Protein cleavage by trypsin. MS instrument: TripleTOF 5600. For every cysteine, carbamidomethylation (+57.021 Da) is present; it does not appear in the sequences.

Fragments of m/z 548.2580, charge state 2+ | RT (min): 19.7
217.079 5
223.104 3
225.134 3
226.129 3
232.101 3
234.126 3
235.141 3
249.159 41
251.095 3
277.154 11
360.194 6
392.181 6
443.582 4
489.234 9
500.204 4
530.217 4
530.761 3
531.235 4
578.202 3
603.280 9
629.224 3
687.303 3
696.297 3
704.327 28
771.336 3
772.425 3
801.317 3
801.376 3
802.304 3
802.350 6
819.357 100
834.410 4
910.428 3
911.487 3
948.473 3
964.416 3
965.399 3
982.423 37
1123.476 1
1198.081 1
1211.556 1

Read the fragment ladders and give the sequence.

Precursor record: m/z 548.2580 | charge 2+ | neutral mass 1094.501 Da.

y ions, from the C-terminus, starting at water plus a proton (19.018):
y? 360.194: +341.176 = a gap, not read here
y? 489.234: +129.040 = E
y? 603.280: +114.046 = N
y? 704.327: +101.047 = T
y? 819.357: +115.030 = D
y? 982.423: +163.066 = Y
MH+ minus the last y ion: 113.09 = L/I

Here is the b series, read from the N-terminus and starting from a proton (1.007):
b2 277.154: +276.147 = a gap that fits L/I + Y (order open)
b3 392.181: +115.027 = D

The steps fix LYDTNE<341.176>, where a mass stands for residues that they leave open. L is written for L/I.

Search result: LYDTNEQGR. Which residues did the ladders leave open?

QGR weighs 341.181, for the gap of 341.176.
Peptide mass: 1094.499 Da (calculated).

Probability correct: 99%
Fragment ions:
819.357: y7
249.159: a2
982.423: y8
704.327: y6
277.154: b2
603.280: y5
489.234: y4
360.194: y3
392.181: b3
217.079: int(DT)
687.303: y6-NH3
964.416: y8-H2O
965.399: y8-NH3